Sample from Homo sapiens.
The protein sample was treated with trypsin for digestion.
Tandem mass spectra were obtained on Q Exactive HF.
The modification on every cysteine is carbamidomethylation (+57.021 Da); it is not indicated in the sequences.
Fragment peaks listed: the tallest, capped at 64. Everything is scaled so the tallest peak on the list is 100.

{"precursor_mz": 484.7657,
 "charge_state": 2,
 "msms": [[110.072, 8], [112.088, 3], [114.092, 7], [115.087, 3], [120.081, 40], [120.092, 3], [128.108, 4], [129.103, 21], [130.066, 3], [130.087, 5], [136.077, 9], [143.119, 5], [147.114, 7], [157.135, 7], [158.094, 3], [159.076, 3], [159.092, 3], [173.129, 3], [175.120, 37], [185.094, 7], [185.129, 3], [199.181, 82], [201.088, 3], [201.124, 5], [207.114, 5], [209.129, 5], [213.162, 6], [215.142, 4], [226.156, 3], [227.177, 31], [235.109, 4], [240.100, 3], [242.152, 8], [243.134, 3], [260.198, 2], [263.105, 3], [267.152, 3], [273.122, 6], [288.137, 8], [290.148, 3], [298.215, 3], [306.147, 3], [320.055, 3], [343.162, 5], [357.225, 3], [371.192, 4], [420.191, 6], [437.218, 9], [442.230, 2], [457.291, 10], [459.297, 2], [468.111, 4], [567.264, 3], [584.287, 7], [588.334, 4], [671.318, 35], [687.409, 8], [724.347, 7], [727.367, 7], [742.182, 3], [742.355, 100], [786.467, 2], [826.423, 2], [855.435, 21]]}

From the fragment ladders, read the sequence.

A neutral mass of 967.517 Da follows from the precursor at m/z 484.7657 with charge 2+.

Reading the y ions from the C-terminus, with water plus a proton (19.018) as the start:
y1 175.120: +156.102 = R
y2 290.148: +115.028 = D
y3 437.218: +147.070 = F
y4 584.287: +147.069 = F
y5 671.318: +87.031 = S
y6 742.355: +71.037 = A
y7 855.435: +113.080 = L/I
Delta (MH+ - last y): 113.09 = L/I

Series: b; read from: N-terminus; start: a proton (1.007):
b2 227.177: +226.170 = a gap consistent with L/I + L/I
b3 298.215: +71.038 = A

LLASFFDR, calculated mass 967.513 Da, is the peptide that was matched. The ladders do not distinguish L from I.

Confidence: 0.99
Fragment annotation: 112.09 (immonium R-NH3), 120.08 (immonium F), 157.14 (int. LA-CO), 158.09 (y1-NH3), 159.08 (int. AS), 175.12 (y1), 185.13 (int. LA), 199.18 (a2), 207.11 (int. SF-CO), 227.18 (b2), 235.11 (int. SF), 263.11 (int. FD), 273.12 (y2-NH3), 288.14 (int. ASF-H2O), 290.15 (y2), 298.22 (b3), 306.15 (int. ASF), 420.19 (y3-NH3), 437.22 (y3), 567.26 (y4-NH3), 584.29 (y4), 671.32 (y5), 724.35 (y6-H2O), 742.36 (y6), 855.44 (y7)